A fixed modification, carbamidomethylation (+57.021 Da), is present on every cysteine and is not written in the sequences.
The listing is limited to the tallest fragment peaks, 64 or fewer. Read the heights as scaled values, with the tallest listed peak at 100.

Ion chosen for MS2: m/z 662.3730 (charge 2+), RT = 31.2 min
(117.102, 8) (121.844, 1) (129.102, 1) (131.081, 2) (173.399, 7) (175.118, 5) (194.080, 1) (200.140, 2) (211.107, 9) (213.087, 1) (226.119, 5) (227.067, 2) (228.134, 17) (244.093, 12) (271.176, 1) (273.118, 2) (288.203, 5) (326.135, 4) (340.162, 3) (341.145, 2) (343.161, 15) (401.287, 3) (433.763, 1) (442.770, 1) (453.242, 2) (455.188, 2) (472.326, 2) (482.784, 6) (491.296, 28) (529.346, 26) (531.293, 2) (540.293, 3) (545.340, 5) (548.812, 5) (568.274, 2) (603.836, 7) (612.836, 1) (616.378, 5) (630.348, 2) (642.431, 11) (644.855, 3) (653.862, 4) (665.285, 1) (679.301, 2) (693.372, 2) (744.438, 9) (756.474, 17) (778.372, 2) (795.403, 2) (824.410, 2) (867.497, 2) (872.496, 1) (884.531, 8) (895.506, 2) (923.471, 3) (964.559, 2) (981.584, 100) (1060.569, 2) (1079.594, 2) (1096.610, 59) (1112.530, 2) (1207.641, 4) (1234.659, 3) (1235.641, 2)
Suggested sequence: VQDPQNLGAILR
Reliability: 99%
Other possibilities: none close
PTMs: none; Theoretical neutral mass: 1322.7306 Da; Error: +0.6 ppm; Share of listed intensity explained: 84%; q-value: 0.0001; From protein: 23S rRNA (Guanosine-2'-O-)-methyltransferase RlmB (rlmB, A0A0D8FVL4); Location: 101-112; Organism: Ferrimicrobium acidiphilum; Order not fixed by the main ion series: none
Interpreted peaks:
m/z 175.118: y(1)
m/z 200.140: a(2)
m/z 211.107: b(2)-NH3
m/z 213.087: internal-DP
m/z 226.119: internal-PQ
m/z 228.134: b(2)
m/z 244.093: internal-QD
m/z 271.176: y(2)-NH3
m/z 288.203: y(2)
m/z 326.135: b(3)-NH3
m/z 340.162: internal-PQN
m/z 341.145: internal-QDP
m/z 343.161: b(3)
m/z 401.287: y(3)
m/z 442.770: y(8)(2+)
m/z 455.188: internal-DPQN
m/z 472.326: y(4)
m/z 482.784: y(9)-NH3(2+)
m/z 491.296: y(9)(2+)
m/z 529.346: y(5)
m/z 540.293: y(10)-NH3(2+)
m/z 548.812: y(10)(2+)
m/z 568.274: b(5)
m/z 603.836: y(11)-H2O(2+)
m/z 612.836: y(11)(2+)
m/z 642.431: y(6)
m/z 653.862: prec-NH3(2+)
m/z 665.285: b(6)-NH3
m/z 756.474: y(7)
m/z 778.372: b(7)-NH3
m/z 795.403: b(7)
m/z 867.497: y(8)-NH3
m/z 884.531: y(8)
m/z 964.559: y(9)-NH3
m/z 981.584: y(9)
m/z 1079.594: y(10)-NH3
m/z 1096.610: y(10)
m/z 1207.641: y(11)-NH3
Apparently also in the isolation window: SANLVAHMVSTQGAAGSIIR, 3+, precursor 661.69. Ions: b(3) 273.118, y(5) 545.340, y(6) 616.378, b(7) 693.372, y(8) 744.438, b(8) 824.410, y(9) 872.496, y(11) 1060.569

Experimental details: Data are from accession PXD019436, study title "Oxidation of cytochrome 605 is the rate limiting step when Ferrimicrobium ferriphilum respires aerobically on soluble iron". The material is from Ferrimicrobium acidiphilum DSM 19497. Recorded for this sample: run type: fraction series; strain: DSM 19497; material: cells; fraction: basic reverse phase fraction 09. Cleavage enzyme: trypsin. Spectra were acquired by HCD fragmentation; the instrument was Orbitrap Fusion.